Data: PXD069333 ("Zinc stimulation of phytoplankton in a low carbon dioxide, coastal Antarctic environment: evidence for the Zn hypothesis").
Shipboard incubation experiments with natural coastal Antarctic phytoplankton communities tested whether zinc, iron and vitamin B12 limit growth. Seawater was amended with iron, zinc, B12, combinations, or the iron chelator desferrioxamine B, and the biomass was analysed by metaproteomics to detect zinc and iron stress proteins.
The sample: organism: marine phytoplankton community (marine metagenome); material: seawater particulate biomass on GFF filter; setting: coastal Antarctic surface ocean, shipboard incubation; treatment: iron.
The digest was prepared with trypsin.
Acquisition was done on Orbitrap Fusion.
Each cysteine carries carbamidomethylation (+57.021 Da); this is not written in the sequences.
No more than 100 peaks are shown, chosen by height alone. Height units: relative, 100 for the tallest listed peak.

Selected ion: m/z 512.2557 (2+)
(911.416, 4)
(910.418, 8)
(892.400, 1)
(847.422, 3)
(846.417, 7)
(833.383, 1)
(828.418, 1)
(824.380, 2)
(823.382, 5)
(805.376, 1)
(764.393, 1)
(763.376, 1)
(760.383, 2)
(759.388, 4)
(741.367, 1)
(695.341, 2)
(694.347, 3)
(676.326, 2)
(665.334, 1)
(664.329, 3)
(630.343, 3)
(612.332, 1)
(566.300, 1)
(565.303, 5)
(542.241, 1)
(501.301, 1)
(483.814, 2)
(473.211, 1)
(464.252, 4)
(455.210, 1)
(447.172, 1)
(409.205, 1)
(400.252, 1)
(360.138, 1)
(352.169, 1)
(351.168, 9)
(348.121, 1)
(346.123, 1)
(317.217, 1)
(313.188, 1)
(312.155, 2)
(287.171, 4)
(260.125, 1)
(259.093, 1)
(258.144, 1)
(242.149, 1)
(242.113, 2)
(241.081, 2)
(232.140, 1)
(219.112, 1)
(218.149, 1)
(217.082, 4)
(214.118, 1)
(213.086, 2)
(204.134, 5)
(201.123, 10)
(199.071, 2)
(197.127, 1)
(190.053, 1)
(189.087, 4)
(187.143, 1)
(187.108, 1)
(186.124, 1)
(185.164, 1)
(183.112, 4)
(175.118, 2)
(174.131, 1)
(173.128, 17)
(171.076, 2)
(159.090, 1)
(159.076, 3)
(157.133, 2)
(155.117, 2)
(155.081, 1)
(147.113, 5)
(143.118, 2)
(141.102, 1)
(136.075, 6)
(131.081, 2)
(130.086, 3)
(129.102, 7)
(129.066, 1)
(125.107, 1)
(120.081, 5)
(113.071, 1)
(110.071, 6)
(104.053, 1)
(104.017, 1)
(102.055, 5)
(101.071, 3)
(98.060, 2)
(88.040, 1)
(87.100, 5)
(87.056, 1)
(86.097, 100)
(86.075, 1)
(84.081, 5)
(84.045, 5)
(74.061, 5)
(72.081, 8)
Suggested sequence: ISEETLM[+15.9949]GK, 0.99
Calculated monoisotopic mass: 1022.4954 Da | Mass error: +1.4 ppm | Cleavages seen: 8 of 8 | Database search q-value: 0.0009
Peak annotations:
| m/z | ion |
|---|---|
| 74.06 | immonium T |
| 84.05 | immonium E-H2O |
| 84.08 | immonium K-NH3 |
| 86.10 | immonium L/I |
| 87.10 | immonium L/I+i |
| 102.06 | immonium E |
| 104.05 | immonium M |
| 129.10 | y1-H2O |
| 130.09 | y1-NH3 |
| 147.11 | y1 |
| 173.13 | a2 |
| 174.13 | a2+i |
| 183.11 | b2-H2O |
| 186.12 | y2-H2O |
| 187.11 | y2-NH3 |
| 189.09 | internal SE-CO |
| 199.07 | internal SE-H2O |
| 201.12 | b2 |
| 204.13 | y2 |
| 217.08 | internal SE |
| 241.08 | internal EE-H2O |
| 259.09 | internal EE |
| 287.17 | y3-CH4SO |
| 312.16 | b3-H2O |
| 346.12 | internal SEE |
| 351.17 | y3 |
| 352.17 | y3+i |
| 360.14 | internal EET |
| 400.25 | y4-CH4SO |
| 447.17 | internal SEET |
| 464.25 | y4 |
| 501.30 | y5-CH4SO |
| 542.24 | b5-H2O |
| 565.30 | y5 |
| 630.34 | y6-CH4SO |
| 676.33 | y6-H2O |
| 694.35 | y6 |
| 759.39 | y7-CH4SO |
| 805.38 | y7-H2O |
| 823.38 | y7 |
| 824.38 | y7+i |
| 846.42 | y8-CH4SO |
| 847.42 | y8-CH4SO+i |
| 892.40 | y8-H2O |
| 910.42 | y8 |
| 911.42 | y8+i |